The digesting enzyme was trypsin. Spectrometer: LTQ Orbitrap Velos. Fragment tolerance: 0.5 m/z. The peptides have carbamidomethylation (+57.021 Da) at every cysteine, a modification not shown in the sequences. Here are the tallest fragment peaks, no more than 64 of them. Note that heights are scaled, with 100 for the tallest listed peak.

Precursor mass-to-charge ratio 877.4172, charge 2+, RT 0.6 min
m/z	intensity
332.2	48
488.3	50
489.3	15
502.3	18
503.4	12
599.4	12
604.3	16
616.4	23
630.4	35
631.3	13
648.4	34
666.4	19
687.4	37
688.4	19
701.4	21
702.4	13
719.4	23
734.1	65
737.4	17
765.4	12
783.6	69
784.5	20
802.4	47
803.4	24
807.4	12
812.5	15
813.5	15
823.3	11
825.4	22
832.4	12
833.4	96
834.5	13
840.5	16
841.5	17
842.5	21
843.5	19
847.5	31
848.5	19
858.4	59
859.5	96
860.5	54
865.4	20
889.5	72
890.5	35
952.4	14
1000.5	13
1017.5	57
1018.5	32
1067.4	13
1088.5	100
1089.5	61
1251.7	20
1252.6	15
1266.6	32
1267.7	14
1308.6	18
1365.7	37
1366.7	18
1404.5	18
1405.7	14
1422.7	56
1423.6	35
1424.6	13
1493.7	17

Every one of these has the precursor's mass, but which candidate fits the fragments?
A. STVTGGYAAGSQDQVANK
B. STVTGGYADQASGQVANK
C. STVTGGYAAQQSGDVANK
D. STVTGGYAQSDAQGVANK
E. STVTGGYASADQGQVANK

Select D (STVTGGYAQSDAQGVANK).

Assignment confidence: firm
Annotated peaks:
y3	332.2
y5	488.3
y5 iso1	489.3
y6-NH3	599.4
y6	616.4
b7-H2O	648.4
b7	666.4
y7	687.4
y7 iso1	688.4
b8-H2O	719.4
y15^2+	734.1
b8	737.4
y16^2+	783.6
y8	802.4
y8 iso1	803.4
b9	865.4
y9	889.5
y9 iso1	890.5
b10	952.4
y10-NH3	1000.5
y10	1017.5
y10 iso1	1018.5
b11	1067.4
y11	1088.5
y11 iso1	1089.5
y12	1251.7
y12 iso1	1252.6
b13	1266.6
b13 iso1	1267.7
y13	1308.6
y14	1365.7
y14 iso1	1366.7
b15	1422.7
b15 iso1	1423.6
b16	1493.7